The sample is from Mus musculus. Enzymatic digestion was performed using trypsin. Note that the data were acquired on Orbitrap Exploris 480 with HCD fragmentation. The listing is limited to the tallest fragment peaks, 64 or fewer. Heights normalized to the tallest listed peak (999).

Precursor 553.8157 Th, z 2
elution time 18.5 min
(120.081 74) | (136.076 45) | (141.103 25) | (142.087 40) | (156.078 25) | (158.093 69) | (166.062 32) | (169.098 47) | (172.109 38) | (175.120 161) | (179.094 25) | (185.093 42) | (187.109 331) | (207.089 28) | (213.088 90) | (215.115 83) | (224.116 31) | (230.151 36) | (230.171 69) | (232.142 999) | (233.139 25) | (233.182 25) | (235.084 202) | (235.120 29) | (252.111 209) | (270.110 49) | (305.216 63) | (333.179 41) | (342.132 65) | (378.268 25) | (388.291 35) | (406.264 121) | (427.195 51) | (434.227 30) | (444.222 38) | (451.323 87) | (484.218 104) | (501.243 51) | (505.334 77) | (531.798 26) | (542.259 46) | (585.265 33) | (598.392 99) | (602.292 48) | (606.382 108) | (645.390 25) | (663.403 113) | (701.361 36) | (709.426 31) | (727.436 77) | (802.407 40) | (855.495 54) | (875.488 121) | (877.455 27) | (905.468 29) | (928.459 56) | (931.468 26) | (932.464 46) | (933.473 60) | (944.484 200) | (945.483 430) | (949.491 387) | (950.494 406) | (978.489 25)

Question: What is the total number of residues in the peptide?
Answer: Its length is 8 residues.

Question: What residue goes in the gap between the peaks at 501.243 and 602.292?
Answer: A difference of 101.049 is observed; it matches threonine (T), residue mass 101.048.

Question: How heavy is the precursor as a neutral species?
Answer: From (m/z − 1.00728) × 2 we get 1105.617 Da.

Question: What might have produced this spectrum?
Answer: [TMTpro]-TVTGPDGR
Certainty: firm

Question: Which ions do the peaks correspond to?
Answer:
158.093: y1-NH3
175.120: y1
215.115: y2-NH3
232.142: y2
270.110: int GPD
305.216: tag ion
378.268: a1
406.264: b1
427.195: y4-NH3
444.222: y4
484.218: y5-NH3
501.243: y5
505.334: b2
585.265: y6-NH3
602.292: y6
606.382: b3
645.390: b4-H2O
663.403: b4
701.361: y7
875.488: b6

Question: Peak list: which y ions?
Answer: y1, y2, y4, y5, y6 and y7.

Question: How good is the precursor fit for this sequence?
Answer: The computed m/z is 553.8099; the error is therefore +10.5 ppm.

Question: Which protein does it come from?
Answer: Fibrinogen alpha chain (Fga, E9PV24), residues 415 to 422 (other genes whose proteins hold it: 1).

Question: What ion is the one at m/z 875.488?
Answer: m/z 875.488 = b6; the first 6 residues (TVTGPD), charge 1+.